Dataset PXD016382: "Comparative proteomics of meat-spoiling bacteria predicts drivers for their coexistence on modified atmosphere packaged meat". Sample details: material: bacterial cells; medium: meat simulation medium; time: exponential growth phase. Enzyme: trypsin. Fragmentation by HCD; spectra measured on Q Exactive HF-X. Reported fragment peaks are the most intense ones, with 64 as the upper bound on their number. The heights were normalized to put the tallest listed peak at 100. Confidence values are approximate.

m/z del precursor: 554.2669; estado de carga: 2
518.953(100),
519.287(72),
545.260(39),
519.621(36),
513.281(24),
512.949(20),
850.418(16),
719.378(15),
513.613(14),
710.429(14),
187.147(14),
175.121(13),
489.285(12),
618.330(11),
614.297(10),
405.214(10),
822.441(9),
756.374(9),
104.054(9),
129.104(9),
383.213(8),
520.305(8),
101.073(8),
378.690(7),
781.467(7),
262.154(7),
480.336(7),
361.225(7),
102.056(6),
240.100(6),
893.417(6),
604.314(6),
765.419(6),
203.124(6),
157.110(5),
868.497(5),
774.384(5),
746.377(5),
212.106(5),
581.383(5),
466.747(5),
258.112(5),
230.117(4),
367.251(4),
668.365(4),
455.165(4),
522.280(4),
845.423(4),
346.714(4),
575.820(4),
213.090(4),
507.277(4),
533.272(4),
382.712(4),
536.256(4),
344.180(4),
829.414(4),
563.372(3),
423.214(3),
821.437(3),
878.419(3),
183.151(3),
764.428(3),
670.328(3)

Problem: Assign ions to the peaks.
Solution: y1 +R 175.121, y2 +S 262.154, y3 +V 361.225, y4 +Q 489.285, y5 +E 618.330, y6 +T 719.378, y7 +M 850.418, b2 +QE 258.112, y1-H2O 157.110, b2-H2O 240.100, a1 101.073, a2 230.117, precursor-H2O(2+) 545.260, imm. E 102.056, imm. M 104.054

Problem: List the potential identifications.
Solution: QEMTEQVSR (very strong, 99%)

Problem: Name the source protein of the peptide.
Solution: UvrABC system protein B (uvrB, A0A9Q3SW02, Leuconostoc gasicomitatum), residues 270 to 278.

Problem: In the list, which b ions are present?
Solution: b2.

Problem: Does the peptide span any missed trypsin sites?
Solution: Zero.